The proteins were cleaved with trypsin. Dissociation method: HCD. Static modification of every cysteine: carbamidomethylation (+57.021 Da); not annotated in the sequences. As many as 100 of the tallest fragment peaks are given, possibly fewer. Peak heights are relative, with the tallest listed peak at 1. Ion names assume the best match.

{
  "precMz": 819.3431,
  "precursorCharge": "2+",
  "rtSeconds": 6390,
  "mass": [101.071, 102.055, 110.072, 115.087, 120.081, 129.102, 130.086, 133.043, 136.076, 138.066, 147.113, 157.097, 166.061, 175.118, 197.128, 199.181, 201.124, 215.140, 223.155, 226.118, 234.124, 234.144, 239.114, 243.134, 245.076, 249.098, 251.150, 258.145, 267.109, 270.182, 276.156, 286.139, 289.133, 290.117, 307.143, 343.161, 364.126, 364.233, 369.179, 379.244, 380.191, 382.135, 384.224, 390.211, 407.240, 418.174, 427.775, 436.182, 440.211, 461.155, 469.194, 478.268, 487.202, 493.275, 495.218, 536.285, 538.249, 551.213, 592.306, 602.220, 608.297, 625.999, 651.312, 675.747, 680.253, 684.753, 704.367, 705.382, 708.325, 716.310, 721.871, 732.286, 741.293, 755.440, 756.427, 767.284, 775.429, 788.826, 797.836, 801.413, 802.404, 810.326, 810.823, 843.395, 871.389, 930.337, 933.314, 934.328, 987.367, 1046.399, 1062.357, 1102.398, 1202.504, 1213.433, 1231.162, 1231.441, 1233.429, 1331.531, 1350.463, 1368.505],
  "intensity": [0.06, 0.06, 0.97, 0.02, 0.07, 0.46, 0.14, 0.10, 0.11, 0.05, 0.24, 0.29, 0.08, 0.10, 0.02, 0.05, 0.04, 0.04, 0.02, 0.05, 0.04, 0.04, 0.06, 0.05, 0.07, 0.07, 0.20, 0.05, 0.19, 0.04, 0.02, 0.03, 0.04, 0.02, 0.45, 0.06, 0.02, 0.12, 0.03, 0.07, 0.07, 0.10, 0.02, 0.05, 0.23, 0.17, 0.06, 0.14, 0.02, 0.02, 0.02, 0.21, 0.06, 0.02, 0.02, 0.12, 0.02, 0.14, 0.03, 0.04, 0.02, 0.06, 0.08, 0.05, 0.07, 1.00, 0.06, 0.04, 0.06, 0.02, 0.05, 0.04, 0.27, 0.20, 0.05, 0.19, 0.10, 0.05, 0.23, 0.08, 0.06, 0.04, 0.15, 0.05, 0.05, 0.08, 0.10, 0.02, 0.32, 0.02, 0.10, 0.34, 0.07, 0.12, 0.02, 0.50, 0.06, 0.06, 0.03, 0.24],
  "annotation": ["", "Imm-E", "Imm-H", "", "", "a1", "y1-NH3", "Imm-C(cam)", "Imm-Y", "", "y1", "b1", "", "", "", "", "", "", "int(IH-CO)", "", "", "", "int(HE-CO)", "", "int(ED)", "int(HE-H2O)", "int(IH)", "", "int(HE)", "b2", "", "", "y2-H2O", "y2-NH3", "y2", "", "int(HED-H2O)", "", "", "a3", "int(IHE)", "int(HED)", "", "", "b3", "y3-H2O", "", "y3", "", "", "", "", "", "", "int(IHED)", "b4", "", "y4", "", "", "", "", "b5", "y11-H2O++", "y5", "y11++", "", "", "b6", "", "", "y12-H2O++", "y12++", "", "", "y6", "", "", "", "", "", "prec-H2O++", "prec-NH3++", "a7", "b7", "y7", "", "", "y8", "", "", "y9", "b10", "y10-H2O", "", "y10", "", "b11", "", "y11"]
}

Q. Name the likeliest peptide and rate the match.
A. [Carbamyl]-IIHEDGYSEDECK [99%]

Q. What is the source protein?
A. Guanine nucleotide-binding protein G(i) subunit alpha-3 (GNAI3, P08754), residues 55 to 67.

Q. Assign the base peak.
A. Identity of m/z 684.753: y11++ - the last 11 residues (HEDGYSEDECK), charge 2+.

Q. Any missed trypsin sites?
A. It has none.